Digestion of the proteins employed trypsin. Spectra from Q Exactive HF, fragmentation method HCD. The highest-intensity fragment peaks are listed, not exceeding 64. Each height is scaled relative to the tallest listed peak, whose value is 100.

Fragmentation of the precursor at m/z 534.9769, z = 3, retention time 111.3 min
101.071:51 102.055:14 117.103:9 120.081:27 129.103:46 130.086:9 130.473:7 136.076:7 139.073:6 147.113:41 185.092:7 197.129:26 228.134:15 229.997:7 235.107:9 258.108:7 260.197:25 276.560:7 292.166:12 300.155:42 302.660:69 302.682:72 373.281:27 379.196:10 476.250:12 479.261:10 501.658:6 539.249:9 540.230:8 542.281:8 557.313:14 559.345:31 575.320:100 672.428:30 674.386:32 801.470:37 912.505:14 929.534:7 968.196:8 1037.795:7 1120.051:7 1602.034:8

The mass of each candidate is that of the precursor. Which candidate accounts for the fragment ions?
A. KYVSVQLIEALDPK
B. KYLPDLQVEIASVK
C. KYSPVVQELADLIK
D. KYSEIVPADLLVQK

C, i.e. KYSPVVQELADLIK. Matched b and y ions per candidate: 2 for A, 2 for B, 12 for C and 3 for D.

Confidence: 99%
Peak labels: 575.320 = b_5+; 101.071 = immonium Q; 129.103 = y_1-H2O+; 300.155 = internal-LAD; 147.113 = y_1+; 801.470 = y_7+; 674.386 = b_6+; 559.345 = y_5+; 672.428 = y_6+; 373.281 = y_3+; 197.129 = internal-PV; 260.197 = y_2+; 228.134 = internal-VQ; 912.505 = y_8-NH3+; 102.055 = immonium E; 557.313 = b_5-H2O+; 292.166 = b_2+; 476.250 = b_4+; 379.196 = b_3+; 130.086 = y_1-NH3+; 136.076 = immonium Y; 929.534 = y_8+; 258.108 = internal-QE; 185.092 = internal-SP